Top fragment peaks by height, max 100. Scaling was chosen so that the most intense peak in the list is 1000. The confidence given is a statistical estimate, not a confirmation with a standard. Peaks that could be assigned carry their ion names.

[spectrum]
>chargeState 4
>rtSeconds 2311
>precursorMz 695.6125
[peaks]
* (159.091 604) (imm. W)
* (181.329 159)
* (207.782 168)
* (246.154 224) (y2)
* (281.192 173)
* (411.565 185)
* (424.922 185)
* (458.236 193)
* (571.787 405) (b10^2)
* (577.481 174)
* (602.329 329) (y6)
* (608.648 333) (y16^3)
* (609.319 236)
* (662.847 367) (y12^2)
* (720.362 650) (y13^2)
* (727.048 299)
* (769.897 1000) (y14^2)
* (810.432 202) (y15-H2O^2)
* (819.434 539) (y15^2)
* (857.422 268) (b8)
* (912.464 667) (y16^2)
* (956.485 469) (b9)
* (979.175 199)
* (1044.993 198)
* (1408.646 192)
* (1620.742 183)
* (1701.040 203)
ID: DMQKVPSAVWVVDTNKEHIAVGEAR (prob. 0.90)
Modified residues: none; Monoisotopic mass: 2778.4123 Da; Precursor mass error: +3.1 ppm; Backbone bonds with an ion: 8 of 24; Protein: Small ribosomal subunit protein uS2 (rpsB, A0QVB8); Species: Mycolicibacterium smegmatis; Order taken from the database: D1-A8, T14-I19, A20-E23, A24-R25

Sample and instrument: The biological source of the sample is Mycolicibacterium smegmatis. Sample details: material: cells; genotype: wild type (untagged); time: stationary phase (24 h); medium: Middlebrook 7H9 with 0.2% glycerol and 0.05% Tween 80; extract: anti-FLAG immunoprecipitation eluate. Protein digestion was performed with trypsin. Mass spectrometer Orbitrap Fusion Lumos, fragmentation HCD.